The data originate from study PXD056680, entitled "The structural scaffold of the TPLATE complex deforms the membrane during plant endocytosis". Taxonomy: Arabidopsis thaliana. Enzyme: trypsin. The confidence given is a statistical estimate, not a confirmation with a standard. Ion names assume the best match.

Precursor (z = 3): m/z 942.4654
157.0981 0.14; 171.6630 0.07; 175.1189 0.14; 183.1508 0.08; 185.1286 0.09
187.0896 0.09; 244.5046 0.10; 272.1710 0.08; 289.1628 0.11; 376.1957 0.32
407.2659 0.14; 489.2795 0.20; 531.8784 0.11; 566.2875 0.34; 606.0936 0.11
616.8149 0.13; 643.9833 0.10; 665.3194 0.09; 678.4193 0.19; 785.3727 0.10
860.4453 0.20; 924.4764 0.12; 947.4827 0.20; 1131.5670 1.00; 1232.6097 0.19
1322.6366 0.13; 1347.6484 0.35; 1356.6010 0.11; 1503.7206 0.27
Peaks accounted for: 175.1189 [y1], 289.1628 [y2], 376.1957 [y3], 489.2795 [y4], 860.4453 [y7], 947.4827 [y8], 1131.5670 [y10], 566.2875 [y10^2], 1232.6097 [y11], 616.8149 [y11^2], 1347.6484 [y12], 1503.7206 [y14], 185.1286 [b2], 678.4193 [b7], 1322.6366 [b12], 665.3194 [y12-18^2], 157.0981 [internal GV], 407.2659 [internal PPIV]
Proposed peptide: IASPPIVASC(cam)YYGVDTPSSEELISNR
How sure: 90%
PTMs: carbamidomethylation on C10 | Theoretical neutral mass: 2824.3589 Da | Precursor error: +5.5 ppm | Intensity explained: 80% | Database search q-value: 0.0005 | Neutral mass: 2824.374 Da